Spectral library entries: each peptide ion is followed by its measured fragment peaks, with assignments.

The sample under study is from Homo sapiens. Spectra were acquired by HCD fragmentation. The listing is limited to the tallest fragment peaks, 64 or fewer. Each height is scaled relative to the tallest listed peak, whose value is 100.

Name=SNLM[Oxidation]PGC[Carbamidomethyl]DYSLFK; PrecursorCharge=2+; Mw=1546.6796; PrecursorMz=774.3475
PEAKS
202.082|100 = b2;
1086.493|80 = y9;
315.166|79 = b3;
430.139|30 = int(PGC[Carbamidomethyl]D);
180.102|25;
129.102|24 = y1-H2O;
136.076|19 = immonium Y;
127.087|18;
657.360|16 = y5;
159.092|16;
147.113|15 = y1;
494.297|14 = y4;
294.181|13 = y2;
565.207|12;
989.440|11 = y8;
593.204|10 = int(PGC[Carbamidomethyl]DY);
765.322|10;
235.119|10;
462.202|10 = b4;
315.113|10 = int(PGC[Carbamidomethyl]);
157.098|9;
353.182|9;
287.171|9 = a3;
270.145|9;
261.127|8 = int(LM[Oxidation]);
256.130|8;
423.236|8;
320.160|8;
940.386|8;
680.233|8 = int(PGC[Carbamidomethyl]DYS);
1040.553|8;
120.081|7 = immonium F;
328.187|7;
730.434|7;
298.140|7 = b3-NH3;
399.225|7;
585.269|6;
543.750|6 = y9^2;
793.317|6;
1039.557|6;
130.086|6 = y1-NH3;
756.419|6;
185.056|6 = b2-NH3;
772.388|6 = y6;
469.241|6;
338.146|6;
356.157|5;
1169.530|5 = y10-CH4SO;
932.421|5 = y7;
1068.488|5 = y9-H2O;
259.092|5;
191.081|5;
407.265|5 = y3;
328.169|5;
228.135|5 = int(NL);
350.149|5;
662.223|5;
174.088|5 = a2;
243.134|5;
482.134|5;
403.163|4;
157.061|4;
256.166|4;
201.124|4 = int(SL)
Assignment confidence: 99%

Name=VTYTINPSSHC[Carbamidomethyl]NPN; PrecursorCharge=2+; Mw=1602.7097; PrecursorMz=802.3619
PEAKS
912.360|100 = y8;
230.113|74 = y2;
1026.403|68 = y9;
136.076|61 = immonium Y;
447.222|36 = b4-H2O;
1374.611|29 = b12;
465.232|26 = b4;
201.123|25 = b2;
346.177|23 = b3-H2O;
265.117|22 = int(TY);
683.259|22 = int(PSSHC[Carbamidomethyl]N);
1139.498|22;
797.291|19 = y7-H2O;
895.335|18 = y8-NH3;
237.123|17 = int(TY-CO);
173.128|17 = a2;
1240.526|16 = y11;
1009.377|15 = y9-NH3;
780.290|13;
348.153|13 = int(TYT-H2O);
560.308|12 = b5-H2O;
183.111|7 = b2-H2O;
569.207|7 = int(PSSHC[Carbamidomethyl]);
329.181|6 = int(TIN);
129.102|6;
1403.592|6 = y12;
728.276|6 = y6;
110.072|6 = immonium H;
187.144|6 = int(TI-CO);
247.107|5 = int(TY-H2O);
641.229|5;
366.165|5 = int(TYT);
213.086|5 = y2-NH3;
360.191|5;
542.296|5;
1011.406|5;
638.236|4;
815.308|4 = y7;
215.139|4 = int(TI);
1404.618|4;
910.385|4;
133.060|4 = y1;
1261.540|4;
781.280|4;
706.417|4;
492.247|4 = int(YTIN);
706.290|4;
207.378|4;
138.055|4;
195.077|4;
659.282|3;
501.661|3;
461.241|3;
310.103|3;
271.171|3;
111.131|3;
113.955|3
Assignment confidence: 99%